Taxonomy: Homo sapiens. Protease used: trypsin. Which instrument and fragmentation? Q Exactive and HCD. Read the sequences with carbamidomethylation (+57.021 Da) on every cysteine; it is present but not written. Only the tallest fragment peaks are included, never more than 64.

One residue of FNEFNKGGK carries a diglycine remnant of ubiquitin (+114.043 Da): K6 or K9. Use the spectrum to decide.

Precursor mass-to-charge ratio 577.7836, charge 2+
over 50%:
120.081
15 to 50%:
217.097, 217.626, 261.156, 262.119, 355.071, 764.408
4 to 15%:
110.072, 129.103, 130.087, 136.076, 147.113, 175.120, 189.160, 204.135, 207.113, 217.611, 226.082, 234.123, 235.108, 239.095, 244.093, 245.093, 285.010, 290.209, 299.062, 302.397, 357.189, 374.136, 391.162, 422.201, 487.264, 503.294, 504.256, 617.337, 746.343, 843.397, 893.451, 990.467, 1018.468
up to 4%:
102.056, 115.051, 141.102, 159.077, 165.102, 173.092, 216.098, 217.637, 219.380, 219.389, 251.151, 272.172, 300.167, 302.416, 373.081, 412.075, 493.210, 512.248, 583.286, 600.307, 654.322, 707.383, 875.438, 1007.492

Agreement with y1 at 147.113 and y2 at 204.135 is found for K6 but not for K9. Site assignment: K6 (FNEFNK(+114.04)GGK).

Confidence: 99%
Peak identities:
imm(E)	102.056
int. GG	115.051
imm(F)	120.081
y1-H2O	129.103
y1-NH3	130.087
y1	147.113
y2	204.135
int. NE-CO	216.098
int. NE-H2O	226.082
a2	234.123
int. NE	244.093
b2-NH3	245.093
y3	261.156
b2	262.119
int. K(+114.04)G-CO	272.172
int. K(+114.04)G	300.167
int. NK(+114.04)	357.189
b3-NH3	374.136
b3	391.162
y4	503.294
int. FNK(+114.04)	504.256
y5-NH3	600.307
y5	617.337
y6	764.408
y7-H2O	875.438
y7	893.451
y8-NH3	990.467
y8	1007.492